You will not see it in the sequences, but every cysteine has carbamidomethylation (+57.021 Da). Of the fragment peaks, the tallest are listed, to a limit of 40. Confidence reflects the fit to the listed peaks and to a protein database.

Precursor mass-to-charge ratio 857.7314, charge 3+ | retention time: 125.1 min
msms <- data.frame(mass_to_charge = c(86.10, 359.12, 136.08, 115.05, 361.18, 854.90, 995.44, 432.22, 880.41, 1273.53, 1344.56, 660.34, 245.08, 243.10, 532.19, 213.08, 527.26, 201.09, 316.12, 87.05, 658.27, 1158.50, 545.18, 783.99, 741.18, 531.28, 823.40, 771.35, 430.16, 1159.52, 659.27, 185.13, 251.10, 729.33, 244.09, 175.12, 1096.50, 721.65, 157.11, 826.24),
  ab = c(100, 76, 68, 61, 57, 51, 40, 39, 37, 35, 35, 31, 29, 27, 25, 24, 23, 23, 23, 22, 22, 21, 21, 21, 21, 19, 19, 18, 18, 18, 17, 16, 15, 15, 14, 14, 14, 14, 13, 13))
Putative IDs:
* [+43.0058]-AEDADLLETILADYDGYEVAGER (0.85)
Modifications: carbamylation on the N-terminus
Theoretical neutral mass: 2570.1660 Da
Intensity explained: 75%
Bonds covered: 19 of 22
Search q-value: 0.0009
Organism: Haloferax mediterranei
Fragment matches: immonium L/I = 86.10, a1+ = 87.05, b1+ = 115.05, immonium Y = 136.08, y1-H2O+ = 157.11, y1+ = 175.12, int LA = 185.13, b2+ = 244.09, int ED = 245.08, int EDA = 316.12, b3+ = 359.12, y3+ = 361.18, b4+ = 430.16, y4+ = 432.22, y5+ = 531.28, b5+ = 545.18, b6+ = 658.27, y6+ = 660.34, y13++ = 729.33, b7+ = 771.35, y7+ = 823.40, y8+ = 880.41, y9+ = 995.44, b10-H2O+ = 1096.50, y10+ = 1158.50, y11+ = 1273.53, y12+ = 1344.56

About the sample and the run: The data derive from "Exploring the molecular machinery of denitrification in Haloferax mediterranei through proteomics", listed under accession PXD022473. In terms of species, the sample is from Haloferax mediterranei ATCC 33500. Conditions of this sample: strain: R-4 (ATCC 33500); material: membrane fraction (detergent micelles); genotype: wild type; treatment: anaerobic with 50 mM nitrate (denitrifying); time: 6 days anaerobic incubation; medium: 20% salt water with 0.5% yeast extract; extract: Triton X-100 solubilised membrane proteins; method: reversed-phase peptide LC, positive ESI QTOF, Auto MS/MS. The proteins had been digested by trypsin. Which fragmentation method? CID.